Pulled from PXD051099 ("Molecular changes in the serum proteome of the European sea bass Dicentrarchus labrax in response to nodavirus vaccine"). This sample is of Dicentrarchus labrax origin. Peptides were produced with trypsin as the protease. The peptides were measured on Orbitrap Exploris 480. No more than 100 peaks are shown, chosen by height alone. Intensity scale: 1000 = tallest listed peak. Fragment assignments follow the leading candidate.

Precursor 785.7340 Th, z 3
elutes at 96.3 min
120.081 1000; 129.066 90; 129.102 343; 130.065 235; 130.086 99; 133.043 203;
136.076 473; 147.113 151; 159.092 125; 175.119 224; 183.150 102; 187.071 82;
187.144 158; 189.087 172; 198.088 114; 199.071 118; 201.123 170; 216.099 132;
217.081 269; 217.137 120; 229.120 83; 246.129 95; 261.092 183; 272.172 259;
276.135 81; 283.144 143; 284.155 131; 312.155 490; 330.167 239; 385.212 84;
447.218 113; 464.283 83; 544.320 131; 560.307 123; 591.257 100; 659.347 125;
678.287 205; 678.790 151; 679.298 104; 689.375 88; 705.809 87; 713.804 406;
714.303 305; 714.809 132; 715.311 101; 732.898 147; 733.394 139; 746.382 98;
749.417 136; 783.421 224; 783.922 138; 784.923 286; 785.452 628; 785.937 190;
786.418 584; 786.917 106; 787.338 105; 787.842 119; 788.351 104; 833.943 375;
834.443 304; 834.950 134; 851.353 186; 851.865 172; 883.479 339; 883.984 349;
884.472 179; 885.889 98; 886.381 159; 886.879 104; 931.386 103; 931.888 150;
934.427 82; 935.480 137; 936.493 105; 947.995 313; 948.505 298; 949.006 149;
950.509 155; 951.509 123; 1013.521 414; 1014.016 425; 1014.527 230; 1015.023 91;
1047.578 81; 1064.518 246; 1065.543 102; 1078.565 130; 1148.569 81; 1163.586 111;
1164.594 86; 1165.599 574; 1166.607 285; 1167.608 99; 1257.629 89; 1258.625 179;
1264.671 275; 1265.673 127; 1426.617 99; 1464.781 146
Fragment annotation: y(1) at 175.119; y(4) at 544.320; y(5) at 659.347; y(7) at 950.509; y(8) at 1078.565; y(9) at 1165.599; y(10) at 1264.671; y(11)^2+ at 689.375; y(12) at 1464.781; y(12)^2+ at 732.898; y(13)^2+ at 783.421; y(14)^2+ at 833.943; y(15)^2+ at 883.479; y(16)^2+ at 947.995; y(17)^2+ at 1013.521; b(2) at 217.081; b(3) at 330.167; y(9)-17 at 1148.569; b(2)-18 at 199.071; b(3)-18 at 312.155; a(2) at 189.087; Imm-Y at 136.076; y(12)^2+ M+1 at 733.394; y(13)^2+ M+1 at 783.922; y(14)^2+ M+1 at 834.443; y(14)^2+ M+2 at 834.950; y(15)^2+ M+1 at 883.984; y(7) M+1 at 951.509; y(17)^2+ M+1 at 1014.016; y(17)^2+ M+2 at 1014.527; y(17)^2+ M+3 at 1015.023; y(9) M+1 at 1166.607; y(9) M+2 at 1167.608; y(10) M+1 at 1265.673
Best hit: N[Deamidated]TIMEVTTSLVSQYKDQLQR [0.85]
Modified residues: deamidation on N1 | Chemical formula: C100H167N27O36S | Precursor mass error: +0.6 ppm | Share of listed intensity explained: 41% | Cleavages seen: 15 of 19 | Measured neutral mass: 2354.180 Da | Order taken from the database: N1-T2, Y14-K15, Q17-Q19